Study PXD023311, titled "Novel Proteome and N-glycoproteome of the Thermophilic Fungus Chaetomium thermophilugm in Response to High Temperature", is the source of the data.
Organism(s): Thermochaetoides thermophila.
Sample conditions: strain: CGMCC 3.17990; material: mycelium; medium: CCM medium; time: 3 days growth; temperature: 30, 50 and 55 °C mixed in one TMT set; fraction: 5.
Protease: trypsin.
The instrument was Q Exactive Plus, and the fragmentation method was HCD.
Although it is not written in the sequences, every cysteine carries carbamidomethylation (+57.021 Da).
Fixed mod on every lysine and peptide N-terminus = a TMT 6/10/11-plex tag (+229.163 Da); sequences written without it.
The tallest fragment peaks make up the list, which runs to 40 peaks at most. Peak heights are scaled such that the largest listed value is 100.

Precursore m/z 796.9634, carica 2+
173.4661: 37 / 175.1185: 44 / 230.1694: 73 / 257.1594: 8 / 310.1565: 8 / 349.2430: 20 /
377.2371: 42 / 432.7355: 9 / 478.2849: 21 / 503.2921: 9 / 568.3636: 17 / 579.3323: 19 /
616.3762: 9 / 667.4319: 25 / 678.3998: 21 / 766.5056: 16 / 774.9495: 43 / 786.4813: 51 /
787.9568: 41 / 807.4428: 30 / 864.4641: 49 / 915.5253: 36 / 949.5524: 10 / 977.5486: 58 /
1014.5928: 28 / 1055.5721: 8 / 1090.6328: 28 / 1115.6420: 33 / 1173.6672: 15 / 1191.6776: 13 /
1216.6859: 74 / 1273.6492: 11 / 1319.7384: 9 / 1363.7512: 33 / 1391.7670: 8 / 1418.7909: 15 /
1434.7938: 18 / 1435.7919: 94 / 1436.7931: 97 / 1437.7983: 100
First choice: FTTVEGLLTQVR
Reliability: 99%
Other contenders: -
Chemical formula: C69[13C]4H122N17[15N]O21
Calculated mass: 1591.9136 Da
Precursor mass error: -0.9 ppm
Matched intensity: 58%
Bond coverage: 11 of 11
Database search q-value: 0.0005
Protein: Zinc finger domain-containing protein (CTHT_0005220, G0RY32)
Location: 334-345
Protein's organism: Chaetomium thermophilum
Precursor neutral mass: 1591.912 Da
Identified fragments:
  175.1185 y1
  230.1694 whole tag
  257.1594 y2-NH3
  349.2430 a1
  377.2371 b1
  478.2849 b2
  503.2921 y4
  579.3323 b3
  616.3762 y5
  678.3998 b4
  786.4813 y7
  787.9568 parent-H2O^2
  807.4428 b5
  864.4641 b6
  915.5253 y8
  949.5524 a7
  977.5486 b7
  1014.5928 y9
  1090.6328 b8
  1115.6420 y10
  1173.6672 b9-H2O
  1191.6776 b9
  1216.6859 y11
  1319.7384 b10